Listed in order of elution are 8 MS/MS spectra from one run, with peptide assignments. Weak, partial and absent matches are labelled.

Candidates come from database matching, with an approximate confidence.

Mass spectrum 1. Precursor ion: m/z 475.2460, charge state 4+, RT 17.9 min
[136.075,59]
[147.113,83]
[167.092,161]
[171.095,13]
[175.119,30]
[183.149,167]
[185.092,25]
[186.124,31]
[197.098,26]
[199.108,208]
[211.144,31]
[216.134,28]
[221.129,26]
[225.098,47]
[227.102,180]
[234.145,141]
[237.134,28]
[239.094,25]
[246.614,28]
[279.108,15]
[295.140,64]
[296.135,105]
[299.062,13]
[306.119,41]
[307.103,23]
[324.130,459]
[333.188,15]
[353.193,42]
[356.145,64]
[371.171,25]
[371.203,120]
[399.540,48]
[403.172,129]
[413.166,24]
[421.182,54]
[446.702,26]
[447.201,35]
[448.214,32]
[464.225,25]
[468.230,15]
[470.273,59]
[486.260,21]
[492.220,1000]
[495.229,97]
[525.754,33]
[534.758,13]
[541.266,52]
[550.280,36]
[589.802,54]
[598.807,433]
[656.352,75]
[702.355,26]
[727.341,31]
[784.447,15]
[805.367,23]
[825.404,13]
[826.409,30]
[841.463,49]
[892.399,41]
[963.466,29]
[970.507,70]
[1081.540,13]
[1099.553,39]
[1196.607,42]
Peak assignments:
| m/z | ion |
|---|---|
| 147.11 | y1 |
| 167.09 | a1 |
| 183.15 | int. PI-CO |
| 186.12 | int. GK |
| 199.11 | int. EP-CO |
| 211.14 | int. PI |
| 216.13 | y2-H2O |
| 225.10 | int. HS |
| 227.10 | int. EP |
| 234.15 | y2 |
| 237.13 | int. VH |
| 246.61 | b4++ |
| 295.14 | b5++ |
| 296.14 | a2 |
| 306.12 | b2-H2O |
| 324.13 | b2 |
| 353.19 | y3-H2O |
| 356.15 | int. PEE |
| 371.20 | y3 |
| 399.54 | y10+++ |
| 403.17 | b3-H2O |
| 413.17 | int. PEEG |
| 421.18 | b3 |
| 464.23 | a4 |
| 470.27 | y4 |
| 492.22 | b4 |
| 550.28 | y9++ |
| 589.80 | y10-H2O++ |
| 598.81 | y10++ |
| 656.35 | y5 |
| 702.36 | b6 |
| 727.34 | int. PEEGKW |
| 784.45 | y6 |
| 841.46 | y7 |
| 970.51 | y8 |
| 1081.54 | y9-H2O |
| 1099.55 | y9 |
| 1196.61 | y10 |
Peptide call: [Carbamidomethyl]-HEPAPIPEEGKWVHSK 65%; H[Carbamidomethyl]EPAPIPEEGKWVHSK 5%

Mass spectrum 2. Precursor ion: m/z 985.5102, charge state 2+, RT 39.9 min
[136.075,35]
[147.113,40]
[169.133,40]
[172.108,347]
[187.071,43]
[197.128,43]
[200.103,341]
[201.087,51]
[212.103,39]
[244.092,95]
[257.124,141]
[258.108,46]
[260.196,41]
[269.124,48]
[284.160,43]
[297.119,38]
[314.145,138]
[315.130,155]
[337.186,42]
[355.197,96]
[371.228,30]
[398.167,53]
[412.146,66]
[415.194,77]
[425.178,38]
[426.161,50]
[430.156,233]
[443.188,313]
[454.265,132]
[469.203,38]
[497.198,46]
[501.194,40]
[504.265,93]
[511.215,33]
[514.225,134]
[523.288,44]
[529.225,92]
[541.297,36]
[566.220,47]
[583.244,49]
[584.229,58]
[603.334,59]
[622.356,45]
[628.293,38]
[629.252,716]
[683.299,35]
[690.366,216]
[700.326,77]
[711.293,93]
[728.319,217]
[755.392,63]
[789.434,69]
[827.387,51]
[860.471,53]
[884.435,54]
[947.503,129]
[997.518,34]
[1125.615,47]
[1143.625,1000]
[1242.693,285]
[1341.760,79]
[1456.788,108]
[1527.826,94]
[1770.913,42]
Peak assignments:
| m/z | ion |
|---|---|
| 147.11 | y1 |
| 169.13 | int. VP-CO |
| 172.11 | a2 |
| 187.07 | int. GE |
| 197.13 | int. VP |
| 200.10 | b2 |
| 201.09 | int. EA |
| 244.09 | int. GGE |
| 257.12 | b3 |
| 258.11 | int. GEA |
| 260.20 | y2 |
| 284.16 | int. PVS |
| 314.15 | b4 |
| 315.13 | int. AGGE |
| 355.20 | int. PVSA |
| 371.23 | y3-H2O |
| 415.19 | a5 |
| 425.18 | b5-H2O |
| 443.19 | b5 |
| 454.27 | int. PVSAV |
| 504.27 | y4 |
| 514.23 | b6 |
| 541.30 | int. PVSAVS |
| 603.33 | y5 |
| 629.25 | b7 |
| 690.37 | y6 |
| 700.33 | a8 |
| 728.32 | b8 |
| 789.43 | y7 |
| 827.39 | b9 |
| 860.47 | y8 |
| 947.50 | y9 |
| 1125.62 | y11-H2O |
| 1143.63 | y11 |
| 1242.69 | y12 |
| 1341.76 | y13 |
| 1456.79 | y14 |
| 1527.83 | y15 |
| 1770.91 | y18 |
Peptide call: [Carbamidomethyl]-AAGGEADVVPVSAVSVDELK 70%

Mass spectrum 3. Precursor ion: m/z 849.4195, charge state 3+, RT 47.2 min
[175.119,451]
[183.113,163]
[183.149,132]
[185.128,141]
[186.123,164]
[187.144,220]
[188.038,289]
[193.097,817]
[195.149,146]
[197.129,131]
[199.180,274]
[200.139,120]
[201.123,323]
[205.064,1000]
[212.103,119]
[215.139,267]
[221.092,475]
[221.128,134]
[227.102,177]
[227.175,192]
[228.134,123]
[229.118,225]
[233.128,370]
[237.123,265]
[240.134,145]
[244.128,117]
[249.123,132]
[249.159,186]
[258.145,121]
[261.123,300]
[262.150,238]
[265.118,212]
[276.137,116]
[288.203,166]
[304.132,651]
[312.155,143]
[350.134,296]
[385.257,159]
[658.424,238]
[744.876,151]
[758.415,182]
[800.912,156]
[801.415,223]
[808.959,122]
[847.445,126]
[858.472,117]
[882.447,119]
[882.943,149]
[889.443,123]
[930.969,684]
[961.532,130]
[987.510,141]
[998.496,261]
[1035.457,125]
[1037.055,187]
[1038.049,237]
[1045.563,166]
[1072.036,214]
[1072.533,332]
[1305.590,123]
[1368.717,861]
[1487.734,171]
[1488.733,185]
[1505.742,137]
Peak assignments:
| m/z | ion |
|---|---|
| 175.12 | y1 |
| 205.06 | b2 |
| 240.13 | b3-CH4SO |
| 276.14 | a3 |
| 288.20 | y2 |
| 304.13 | b3 |
| 658.42 | y6 |
| 744.88 | y13-NH3++ |
| 889.44 | y17++ |
| 961.53 | y9 |
| 998.50 | y19++ |
| 1072.04 | y20++ |
| 1072.53 | y20++ 13C |
| 1368.72 | y12 |
Peptide call: GM[Oxidation]VVFFAGGTGHPYFSTDTGIVLR selected as M+1 90%

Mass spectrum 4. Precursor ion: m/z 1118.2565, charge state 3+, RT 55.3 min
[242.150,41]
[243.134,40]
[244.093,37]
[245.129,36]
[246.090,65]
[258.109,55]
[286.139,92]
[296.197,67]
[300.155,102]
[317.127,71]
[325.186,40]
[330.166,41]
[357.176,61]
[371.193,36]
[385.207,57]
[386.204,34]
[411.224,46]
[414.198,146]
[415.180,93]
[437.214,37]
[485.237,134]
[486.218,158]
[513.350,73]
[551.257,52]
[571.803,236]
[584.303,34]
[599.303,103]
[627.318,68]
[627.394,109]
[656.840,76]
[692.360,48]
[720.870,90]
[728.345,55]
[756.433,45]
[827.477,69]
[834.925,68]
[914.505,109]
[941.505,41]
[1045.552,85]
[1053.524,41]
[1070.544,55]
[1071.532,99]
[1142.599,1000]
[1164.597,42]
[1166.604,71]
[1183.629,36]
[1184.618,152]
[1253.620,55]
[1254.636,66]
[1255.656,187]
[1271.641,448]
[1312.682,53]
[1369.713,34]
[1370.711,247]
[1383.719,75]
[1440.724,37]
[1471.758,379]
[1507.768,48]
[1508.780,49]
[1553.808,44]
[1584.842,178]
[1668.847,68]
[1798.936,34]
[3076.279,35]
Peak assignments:
| m/z | ion |
|---|---|
| 242.15 | int. IAG |
| 243.13 | int. LE |
| 244.09 | int. EN |
| 258.11 | int. ADA |
| 286.14 | int. GLD |
| 300.16 | b3 |
| 325.19 | int. NPL |
| 330.17 | int. TVE |
| 357.18 | int. LEN |
| 371.19 | int. LADA |
| 385.21 | int. GLDV |
| 415.18 | b4 |
| 486.22 | b5 |
| 513.35 | y4 |
| 571.80 | y10++ |
| 584.30 | b11-NH3++ |
| 599.30 | b6 |
| 627.32 | y11-H2O++ |
| 627.39 | y5 |
| 656.84 | b13++ |
| 692.36 | b14++ |
| 720.87 | b15++ |
| 728.35 | b7 |
| 756.43 | y6 |
| 827.48 | y7 |
| 834.93 | b17++ |
| 914.51 | y8 |
| 1045.55 | y9 |
| 1053.52 | b10-H2O |
| 1071.53 | b10 |
| 1142.60 | y10 |
| 1166.60 | b11-H2O |
| 1184.62 | b11 |
| 1253.62 | y11-H2O |
| 1255.66 | b12 |
| 1271.64 | y11 |
| 1312.68 | b13 |
| 1370.71 | y12 |
| 1383.72 | b14 |
| 1440.72 | b15 |
| 1471.76 | y13 |
| 1553.81 | b16 |
| 1584.84 | y14 |
| 1668.85 | b17 |
| 1798.94 | y16 |
Peptide call: DLADALENKTIAGAGLDVLTVEPMSAENPLKR selected as M+1 99%

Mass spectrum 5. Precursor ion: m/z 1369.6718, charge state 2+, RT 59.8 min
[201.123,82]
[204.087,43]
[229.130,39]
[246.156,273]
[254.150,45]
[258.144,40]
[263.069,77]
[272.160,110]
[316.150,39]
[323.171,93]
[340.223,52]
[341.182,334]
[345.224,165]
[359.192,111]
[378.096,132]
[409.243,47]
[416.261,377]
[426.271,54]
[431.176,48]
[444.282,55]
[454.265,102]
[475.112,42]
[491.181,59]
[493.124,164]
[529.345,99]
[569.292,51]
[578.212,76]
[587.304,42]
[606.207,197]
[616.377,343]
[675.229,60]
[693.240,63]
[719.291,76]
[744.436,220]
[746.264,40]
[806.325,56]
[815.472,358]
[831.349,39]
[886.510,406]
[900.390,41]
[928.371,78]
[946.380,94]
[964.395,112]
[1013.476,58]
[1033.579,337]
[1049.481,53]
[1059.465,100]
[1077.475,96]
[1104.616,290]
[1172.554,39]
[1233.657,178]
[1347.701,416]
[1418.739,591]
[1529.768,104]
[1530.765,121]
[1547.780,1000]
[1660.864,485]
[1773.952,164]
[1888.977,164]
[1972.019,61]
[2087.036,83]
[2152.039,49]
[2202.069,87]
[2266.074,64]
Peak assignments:
| m/z | ion |
|---|---|
| 201.12 | int. LS |
| 229.13 | y2-NH3 |
| 246.16 | y2 |
| 254.15 | b3-H2O |
| 258.14 | int. GLS |
| 263.07 | int. DM[Oxidation] |
| 272.16 | b3 |
| 316.15 | int. SID |
| 341.18 | b4-H2O |
| 345.22 | y3 |
| 359.19 | b4 |
| 378.10 | int. DDM[Oxidation] |
| 416.26 | y4 |
| 431.18 | int. SIDD |
| 454.27 | b5-H2O |
| 491.18 | int. IDDM[Oxidation] |
| 493.12 | int. DDM[Oxidation]D |
| 529.35 | y5 |
| 569.29 | b6-H2O |
| 587.30 | b6 |
| 616.38 | y6 |
| 744.44 | y7 |
| 815.47 | y8 |
| 831.35 | b8-H2O |
| 886.51 | y9 |
| 900.39 | b9-CH4SO |
| 946.38 | b9-H2O |
| 964.40 | b9 |
| 1013.48 | b10-CH4SO |
| 1033.58 | y10 |
| 1049.48 | a10 |
| 1059.47 | b10-H2O |
| 1077.48 | b10 |
| 1104.62 | y11 |
| 1172.55 | b11-H2O |
| 1233.66 | y12 |
| 1347.70 | y13 |
| 1418.74 | y14 |
| 1529.77 | y15-H2O |
| 1530.77 | y15-NH3 |
| 1547.78 | y15 |
| 1660.86 | y16 |
| 1773.95 | y17 |
| 1888.98 | y18 |
| 1972.02 | y19-CH4SO |
| 2087.04 | y20-CH4SO |
| 2202.07 | y21-CH4SO |
| 2266.07 | y21 |
Peptide call: TGLSIDDM[Oxidation]DLIEANEAFAAQSIAVAR selected as M+1 99%

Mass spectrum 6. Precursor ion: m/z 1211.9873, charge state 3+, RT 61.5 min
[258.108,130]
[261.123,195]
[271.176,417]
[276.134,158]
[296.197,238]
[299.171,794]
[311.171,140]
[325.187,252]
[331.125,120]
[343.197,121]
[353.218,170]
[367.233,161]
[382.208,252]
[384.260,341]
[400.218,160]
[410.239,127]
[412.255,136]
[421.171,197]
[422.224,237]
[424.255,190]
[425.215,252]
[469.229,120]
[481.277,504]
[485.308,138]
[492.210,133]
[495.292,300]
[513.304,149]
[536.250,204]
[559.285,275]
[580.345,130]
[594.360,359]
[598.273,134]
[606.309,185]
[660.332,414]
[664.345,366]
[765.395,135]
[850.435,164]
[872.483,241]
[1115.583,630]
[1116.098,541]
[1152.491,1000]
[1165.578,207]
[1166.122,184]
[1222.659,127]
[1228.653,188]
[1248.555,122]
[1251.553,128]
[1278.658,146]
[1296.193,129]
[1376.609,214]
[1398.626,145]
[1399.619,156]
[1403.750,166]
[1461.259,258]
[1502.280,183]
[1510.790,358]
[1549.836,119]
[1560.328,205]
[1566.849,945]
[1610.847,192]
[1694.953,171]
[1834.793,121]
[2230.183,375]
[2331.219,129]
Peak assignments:
| m/z | ion |
|---|---|
| 261.12 | int. PY |
| 271.18 | a4 |
| 276.13 | int. FQ |
| 299.17 | b4 |
| 331.13 | int. DNT |
| 343.20 | int. GALT |
| 384.26 | a5 |
| 412.26 | b5 |
| 422.22 | y4 |
| 425.22 | int. VTHS |
| 485.31 | a6 |
| 495.29 | b6-H2O |
| 513.30 | b6 |
| 536.25 | int. PYFQ |
| 559.29 | y5 |
| 580.35 | int. PLQLGA |
| 594.36 | b7-H2O |
| 606.31 | y12-NH3++ |
| 660.33 | y6 |
| 664.35 | int. PYFQK |
| 872.48 | y8 |
| 1115.58 | y11 |
| 1166.12 | y21++ |
| 1222.66 | y22++ |
| 1228.65 | y12 |
| 1296.19 | y23++ |
| 1403.75 | y25++ |
| 1461.26 | y26++ |
| 1502.28 | y27-NH3++ |
| 1510.79 | y27++ |
| 1549.84 | y15-NH3 |
| 1560.33 | y28++ |
| 1566.85 | y15 |
| 1610.85 | y29++ |
| 1694.95 | y16 |
| 2230.18 | y20 |
| 2331.22 | y21 |
Peptide call: GIGALTVVDNTFLTPYFQKPLQLGADIVTHSSTK selected as M+2 99%

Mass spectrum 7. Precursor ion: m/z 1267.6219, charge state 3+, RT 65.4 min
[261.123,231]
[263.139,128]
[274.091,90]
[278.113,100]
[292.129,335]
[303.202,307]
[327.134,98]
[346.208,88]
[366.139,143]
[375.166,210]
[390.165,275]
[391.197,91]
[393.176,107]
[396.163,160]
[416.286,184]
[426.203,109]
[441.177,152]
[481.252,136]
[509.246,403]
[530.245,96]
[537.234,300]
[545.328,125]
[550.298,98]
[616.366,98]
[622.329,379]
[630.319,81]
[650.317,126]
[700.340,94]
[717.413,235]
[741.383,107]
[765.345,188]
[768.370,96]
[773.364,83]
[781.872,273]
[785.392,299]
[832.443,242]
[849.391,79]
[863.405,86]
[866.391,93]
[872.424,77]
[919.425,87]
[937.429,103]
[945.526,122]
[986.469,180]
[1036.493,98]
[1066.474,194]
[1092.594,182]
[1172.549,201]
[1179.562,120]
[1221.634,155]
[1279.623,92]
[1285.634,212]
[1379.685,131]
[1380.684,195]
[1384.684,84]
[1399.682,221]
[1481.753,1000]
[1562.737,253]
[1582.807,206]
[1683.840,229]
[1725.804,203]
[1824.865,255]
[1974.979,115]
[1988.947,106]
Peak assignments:
| m/z | ion |
|---|---|
| 261.12 | int. PY |
| 263.14 | int. YV |
| 278.11 | int. NY |
| 292.13 | int. YQ |
| 303.20 | y3 |
| 327.13 | int. YY |
| 375.17 | int. YQT-H2O |
| 390.17 | int. PYE |
| 391.20 | int. LNY |
| 393.18 | int. YQT |
| 396.16 | b4 |
| 416.29 | y4 |
| 426.20 | int. YYV |
| 441.18 | int. NYY |
| 481.25 | a5 |
| 509.25 | b5 |
| 537.23 | int. PYEF |
| 545.33 | y5 |
| 616.37 | y6 |
| 622.33 | b6 |
| 650.32 | int. PYEFI |
| 700.34 | b12++ |
| 717.41 | y7 |
| 741.38 | y13++ |
| 765.35 | int. PYEFID |
| 768.37 | b7-NH3 |
| 773.36 | b13-NH3++ |
| 781.87 | b13++ |
| 785.39 | b7 |
| 832.44 | y8 |
| 863.41 | b14++ |
| 872.42 | b8 |
| 945.53 | y9 |
| 986.47 | b9 |
| 1092.59 | y10 |
| 1172.55 | b10 |
| 1221.63 | y11 |
| 1285.63 | b11 |
| 1399.68 | b12 |
| 1481.75 | y13 |
| 1562.74 | b13 |
| 1582.81 | y14 |
| 1683.84 | y15 |
| 1725.80 | b14 |
| 1824.87 | b15 |
| 1974.98 | y17 |
Peptide call: SHGNILYSNWLNYYVYQTTPYEFIDTAEIVGK selected as M+2 99%

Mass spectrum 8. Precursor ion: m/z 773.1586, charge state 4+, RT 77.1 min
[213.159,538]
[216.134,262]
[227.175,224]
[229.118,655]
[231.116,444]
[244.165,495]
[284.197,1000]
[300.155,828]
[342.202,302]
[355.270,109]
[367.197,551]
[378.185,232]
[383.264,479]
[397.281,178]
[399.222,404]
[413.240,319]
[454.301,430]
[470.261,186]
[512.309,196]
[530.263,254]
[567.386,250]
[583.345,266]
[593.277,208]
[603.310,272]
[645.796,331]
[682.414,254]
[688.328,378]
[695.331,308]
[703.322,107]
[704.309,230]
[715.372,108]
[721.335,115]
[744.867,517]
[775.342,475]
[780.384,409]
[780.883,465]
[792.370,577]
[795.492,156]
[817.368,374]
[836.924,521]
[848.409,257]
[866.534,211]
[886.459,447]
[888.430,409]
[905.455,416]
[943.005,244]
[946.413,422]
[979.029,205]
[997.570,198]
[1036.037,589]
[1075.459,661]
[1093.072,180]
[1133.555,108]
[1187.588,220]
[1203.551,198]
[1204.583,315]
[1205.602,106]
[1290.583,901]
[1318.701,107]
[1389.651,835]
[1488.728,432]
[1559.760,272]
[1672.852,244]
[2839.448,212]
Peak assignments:
| m/z | ion |
|---|---|
| 213.16 | int. IV |
| 216.13 | int. SK |
| 227.18 | int. LL |
| 229.12 | int. LD |
| 231.12 | b2 |
| 284.20 | int. AIV |
| 300.16 | int. LDA |
| 342.20 | int. LLD |
| 367.20 | y3 |
| 378.19 | b3 |
| 383.26 | int. VLAV |
| 397.28 | int. AIVL |
| 399.22 | int. DAIV |
| 413.24 | int. ALLD |
| 530.26 | y4 |
| 593.28 | b5 |
| 645.80 | y11++ |
| 688.33 | y6 |
| 695.33 | y12++ |
| 703.32 | b7-H2O |
| 704.31 | b7-NH3 |
| 715.37 | y27++++ |
| 721.34 | b7 |
| 744.87 | y13++ |
| 775.34 | b8-NH3 |
| 780.38 | y14++ |
| 780.88 | y14++ 13C |
| 792.37 | b8 |
| 817.37 | y7 |
| 836.92 | y15++ |
| 886.46 | y16++ |
| 888.43 | b9-NH3 |
| 905.46 | b9 |
| 943.01 | y17++ |
| 946.41 | y8 |
| 1036.04 | y19++ |
| 1075.46 | y9 |
| 1133.56 | b11 |
| 1187.59 | b12-NH3 |
| 1203.55 | y10 |
| 1290.58 | y11 |
| 1389.65 | y12 |
| 1488.73 | y13 |
| 1559.76 | y14 |
| 1672.85 | y15 |
Peptide call: MVFNTGAALLDAIVLAVVSKEEEGTYGYK selected as M+1 99%

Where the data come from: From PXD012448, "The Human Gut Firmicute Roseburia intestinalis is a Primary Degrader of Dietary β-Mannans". The material is from Roseburia intestinalis L1-82. The study asks how the gut Firmicute Roseburia intestinalis degrades dietary β-mannans. Cultures grown on YCFA with glucose or acetylated galactoglucomannan (AcGGM) as sole carbon source were compared by label-free proteomics of gel-fractionated proteins. The sample: strain: L1-82; genome: PRJNA30005; medium: YCFA with 0.5% glucose; time: mid-exponential phase. Digestion was done with trypsin. Acquisition details: instrument Q Exactive, fragmentation HCD.